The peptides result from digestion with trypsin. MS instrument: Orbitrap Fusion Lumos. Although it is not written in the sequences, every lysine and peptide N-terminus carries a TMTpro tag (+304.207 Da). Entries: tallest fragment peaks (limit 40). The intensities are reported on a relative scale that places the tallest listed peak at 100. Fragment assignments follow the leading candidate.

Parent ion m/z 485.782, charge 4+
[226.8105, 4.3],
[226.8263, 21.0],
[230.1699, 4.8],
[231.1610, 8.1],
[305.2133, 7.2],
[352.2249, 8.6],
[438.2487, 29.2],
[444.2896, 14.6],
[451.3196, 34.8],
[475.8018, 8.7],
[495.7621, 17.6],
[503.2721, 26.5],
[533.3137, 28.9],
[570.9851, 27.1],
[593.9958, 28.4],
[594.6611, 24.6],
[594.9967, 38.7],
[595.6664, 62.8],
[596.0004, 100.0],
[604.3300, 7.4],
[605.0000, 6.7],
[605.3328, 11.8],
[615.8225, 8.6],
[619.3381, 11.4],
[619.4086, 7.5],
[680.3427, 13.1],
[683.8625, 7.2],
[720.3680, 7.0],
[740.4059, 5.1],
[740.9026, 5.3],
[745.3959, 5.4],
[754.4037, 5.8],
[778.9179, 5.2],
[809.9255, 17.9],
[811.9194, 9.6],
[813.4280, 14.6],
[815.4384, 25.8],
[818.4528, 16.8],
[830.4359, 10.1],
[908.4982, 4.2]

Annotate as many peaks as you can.
y1 451.3196; b5++ 438.2487; y6++ 533.3137; b6++ 495.7621; b9-NH3++ 680.3427; y8++ 619.3381; y5++ 475.8018; b8-NH3++ 615.8225; b3++ 352.2249; b1++ 231.1610; y9++ 683.8625; cleaved tag 305.2133; b10++ 745.3959; y10++ isotope 740.9026; y10++ 740.4059

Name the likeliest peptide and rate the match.
RIEGDDRTELK, probability 99%

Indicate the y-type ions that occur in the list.
y1, y5, y6, y8, y9 and y10.